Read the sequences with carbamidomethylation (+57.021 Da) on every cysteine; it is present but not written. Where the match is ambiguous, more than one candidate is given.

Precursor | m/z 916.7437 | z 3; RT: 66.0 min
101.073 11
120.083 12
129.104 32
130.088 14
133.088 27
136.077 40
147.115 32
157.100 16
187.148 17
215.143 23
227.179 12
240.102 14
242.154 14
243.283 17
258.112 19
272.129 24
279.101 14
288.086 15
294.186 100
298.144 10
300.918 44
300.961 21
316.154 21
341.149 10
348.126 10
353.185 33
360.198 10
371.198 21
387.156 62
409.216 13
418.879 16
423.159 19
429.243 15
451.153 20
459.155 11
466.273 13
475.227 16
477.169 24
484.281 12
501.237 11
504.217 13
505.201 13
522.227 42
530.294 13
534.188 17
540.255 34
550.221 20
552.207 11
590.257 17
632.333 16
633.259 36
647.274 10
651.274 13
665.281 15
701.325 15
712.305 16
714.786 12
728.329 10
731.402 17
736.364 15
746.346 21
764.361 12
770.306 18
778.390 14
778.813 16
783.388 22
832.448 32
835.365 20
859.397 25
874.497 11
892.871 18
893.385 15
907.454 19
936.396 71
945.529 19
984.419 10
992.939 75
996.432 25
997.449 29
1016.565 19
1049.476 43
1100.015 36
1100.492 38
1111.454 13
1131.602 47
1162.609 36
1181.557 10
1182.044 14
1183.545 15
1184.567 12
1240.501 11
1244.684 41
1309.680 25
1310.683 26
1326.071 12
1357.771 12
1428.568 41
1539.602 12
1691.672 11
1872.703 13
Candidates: {"VGDDYTILSDIQGMEDHFGDMDFK": 0.99}
Mods: none
Calculated mass: 2747.1731 Da
Bond coverage: 19 of 23
Protein match: Polyribonucleotide nucleotidyltransferase (pnp, A0A1D2KHP7)
Residues: 475-498
Peak annotations:
y1: 147.115
y2: 294.186
y3: 409.216
y4: 540.255
y6: 712.305
y8: 996.432
y9: 1111.454
y10: 1240.501
y12: 1428.568
y12 2+: 714.786
y13 2+: 778.813
y14 2+: 835.365
y15 2+: 892.871
y16 2+: 936.396
y17 2+: 992.939
y18 2+: 1049.476
y19 2+: 1100.015
y20 2+: 1181.557
b2: 157.100
b3: 272.129
b4: 387.156
b5: 550.221
b6: 651.274
b7: 764.361
y1-NH3: 130.088
y13-NH3: 1539.602
y13-NH3 2+: 770.306
y17-NH3 2+: 984.419
b6-H2O: 633.259
b7-H2O: 746.346
a2: 129.104
a5: 522.227
a7: 736.364
int TI-CO: 187.148
int TI: 215.143
int IL: 227.179
int IQ: 242.154
int DY: 279.101
int GDD: 288.086
int LSD-H2O: 298.144
int LSD: 316.154
int ILSD: 429.243
int GDDY: 451.153
imm(Q): 101.073
imm(F): 120.083
imm(Y): 136.077

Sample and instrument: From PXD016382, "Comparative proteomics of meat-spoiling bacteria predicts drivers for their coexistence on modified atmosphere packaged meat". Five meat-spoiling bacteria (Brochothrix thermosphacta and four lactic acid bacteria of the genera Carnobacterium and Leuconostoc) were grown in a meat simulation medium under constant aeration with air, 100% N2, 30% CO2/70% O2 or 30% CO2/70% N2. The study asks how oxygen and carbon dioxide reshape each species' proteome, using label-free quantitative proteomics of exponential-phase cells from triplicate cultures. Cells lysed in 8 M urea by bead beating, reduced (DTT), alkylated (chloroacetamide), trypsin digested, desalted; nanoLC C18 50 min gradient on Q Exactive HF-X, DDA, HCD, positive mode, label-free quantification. Recorded for this sample: material: bacterial cells; medium: meat simulation medium; time: exponential growth phase. Digestion protease: trypsin. The mass spectrometer used was Q Exactive HF-X, with HCD as the fragmentation method.